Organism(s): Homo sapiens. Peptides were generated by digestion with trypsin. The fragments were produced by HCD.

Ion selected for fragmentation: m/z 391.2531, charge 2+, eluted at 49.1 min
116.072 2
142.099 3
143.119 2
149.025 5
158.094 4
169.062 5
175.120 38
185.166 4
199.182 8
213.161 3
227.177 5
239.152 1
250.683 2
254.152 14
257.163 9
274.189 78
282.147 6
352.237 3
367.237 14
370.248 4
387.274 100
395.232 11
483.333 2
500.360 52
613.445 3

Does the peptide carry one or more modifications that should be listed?
Yes, cyclisation to pyroglutamate on the N-terminus.

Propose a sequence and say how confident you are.
[-17.0265]-QGILLVR
Estimated probability: 99%
Runners-up: n/a

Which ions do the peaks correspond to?
175.120,y(1)
274.189,y(2)
387.274,y(3)
500.360,y(4)
250.683,y(4)++
613.445,y(5)
169.062,b(2)
282.147,b(3)
395.232,b(4)
158.094,y(1)-NH3
257.163,y(2)-NH3
370.248,y(3)-NH3
483.333,y(4)-NH3
254.152,a(3)
367.237,a(4)
185.166,internal LV-CO
199.182,internal IL-CO
213.161,internal LV
227.177,internal IL

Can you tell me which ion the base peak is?
Ion: y(3). m/z: 387.274. Corresponds to the last 3 residues (LVR), charge 1+.